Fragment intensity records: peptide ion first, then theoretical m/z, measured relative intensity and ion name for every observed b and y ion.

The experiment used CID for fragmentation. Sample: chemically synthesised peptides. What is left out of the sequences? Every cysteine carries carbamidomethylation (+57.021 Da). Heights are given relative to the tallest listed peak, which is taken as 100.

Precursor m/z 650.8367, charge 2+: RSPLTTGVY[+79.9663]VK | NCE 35
244.140	20	b2
246.181	15	y2
328.690	1	b6²⁺
341.193	3	b3
357.201	1	b7²⁺
406.735	5	b8²⁺
454.277	46	b4
489.211	96	y3
528.250	25	b9²⁺
529.270	2	y9²⁺
555.325	42	b5
572.786	3	y10²⁺
577.784	9	b10²⁺
588.279	18	y4
645.301	12	y5
656.373	8	b6
713.394	22	b7
746.348	36	y6
812.462	100	b8
847.396	30	y7
960.480	5	y8
1055.492	44	b9
1057.533	38	y9
1144.565	7	y10
1154.561	54	b10

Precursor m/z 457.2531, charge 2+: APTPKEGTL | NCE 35
169.097	10	b2
270.145	22	b3
322.684	12	y6²⁺
341.182	5	b7²⁺
373.208	44	y7²⁺
421.735	66	y8²⁺
495.293	2	b5
547.309	7	y5
644.361	100	y6
745.409	39	y7
782.404	7	b8

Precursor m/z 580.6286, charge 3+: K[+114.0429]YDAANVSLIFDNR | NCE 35
289.162	8	y2
332.674	7	y5²⁺
389.216	10	y6²⁺
404.189	26	y3
406.208	2	b2
432.732	9	y7²⁺
438.714	24	b7²⁺
482.267	15	y8²⁺
521.235	38	b3
539.288	21	y9²⁺
551.257	100	y4
592.273	1	b4
595.314	74	b10²⁺
663.310	4	b5
664.341	74	y5
668.848	16	b11²⁺
726.362	5	b12²⁺
777.353	26	b6
783.383	3	b13²⁺
864.457	17	y7
876.421	8	b7
963.526	6	y8
1076.537	10	b9
1077.569	6	y9

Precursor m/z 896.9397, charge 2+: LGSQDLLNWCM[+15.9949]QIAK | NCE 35
331.234	4	y3
386.203	2	b4
459.293	4	y4
501.230	9	b5
606.328	10	y5
614.314	11	b6
727.398	19	b7
766.359	44	y6
768.371	7	y12²⁺
811.887	8	y13²⁺
840.398	2	y14²⁺
841.441	9	b8
952.438	48	y7
1027.521	10	b9
1066.481	100	y8
1179.565	46	y9
1187.551	3	b10
1292.649	17	y10
1334.587	2	b11
1407.676	11	y11
1462.645	4	b12
1575.729	10	b13
1646.766	6	b14

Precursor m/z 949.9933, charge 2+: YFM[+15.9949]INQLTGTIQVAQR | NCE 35
303.178	8	y2
374.215	46	y3
458.174	17	b3
473.283	26	y4
543.817	5	y10²⁺
571.258	10	b4
601.342	66	y5
664.868	1	y12²⁺
685.301	13	b5
714.426	37	y6
794.927	20	y14²⁺
813.360	22	b6
815.473	33	y7
868.462	2	y15²⁺
872.495	96	y8
926.444	39	b7
973.543	100	y9
1027.492	26	b8
1084.513	8	b9
1086.627	51	y10
1185.561	12	b10
1214.685	27	y11
1298.645	15	b11
1328.728	39	y12
1426.703	11	b12
1441.812	13	y13
1525.772	35	b13
1588.848	1	y14
1596.809	8	b14
1724.868	9	b15

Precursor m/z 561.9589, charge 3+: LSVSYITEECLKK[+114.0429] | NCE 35
201.123	9	b2
261.156	1	y1
387.224	4	b4
389.251	7	y2
460.729	3	y6²⁺
502.335	5	y3
550.287	9	b5
567.795	1	y8²⁺
649.326	14	y9²⁺
662.365	6	y4
663.371	5	b6
692.842	35	y10²⁺
712.361	4	b12²⁺
742.377	100	y11²⁺
764.419	1	b7
785.893	81	y12²⁺
791.408	21	y5
920.451	3	y6
1021.498	3	y7
1022.504	2	b9

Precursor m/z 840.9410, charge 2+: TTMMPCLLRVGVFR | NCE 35
322.187	8	y2
334.143	19	b3
421.256	8	y3
465.184	8	b4
478.277	38	y4
480.311	8	y8²⁺
560.326	12	y9²⁺
577.346	58	y5
602.306	4	b10²⁺
608.853	100	y10²⁺
674.373	31	y11²⁺
722.267	8	b6
733.447	15	y6
739.893	31	y12²⁺
753.885	4	b13²⁺
790.417	19	y13²⁺
959.615	8	y8
1104.536	42	b9
1119.646	4	y9
1203.605	15	b10
1216.698	35	y10
1260.626	8	b11
1359.695	27	b12
1478.779	35	y12
1506.763	73	b13

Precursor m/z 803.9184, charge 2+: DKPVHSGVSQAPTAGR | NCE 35
440.250	2	b4
501.278	13	y5
572.315	7	y6
577.309	14	b5
584.297	19	y12²⁺
633.831	2	y13²⁺
664.341	7	b6
682.357	92	y14²⁺
700.374	4	y7
721.363	1	b7
746.405	100	y15²⁺
787.406	24	y8
820.431	4	b8
886.474	5	y9
907.463	2	b9
943.496	23	y10
1030.528	38	y11
1035.522	5	b10
1106.559	10	b11
1167.587	27	y12
1266.655	4	y13
1363.708	6	y14
1375.696	1	b14

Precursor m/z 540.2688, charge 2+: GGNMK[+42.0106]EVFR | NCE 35
175.119	16	y1
229.093	18	b3
322.187	97	y2
360.134	20	b4
360.706	2	y5²⁺
421.256	38	y3
426.226	14	y6²⁺
483.247	53	y7²⁺
511.758	11	y8²⁺
530.239	31	b5
550.298	76	y4
659.282	15	b6
720.404	100	y5
758.350	53	b7
851.444	23	y6
905.419	29	b8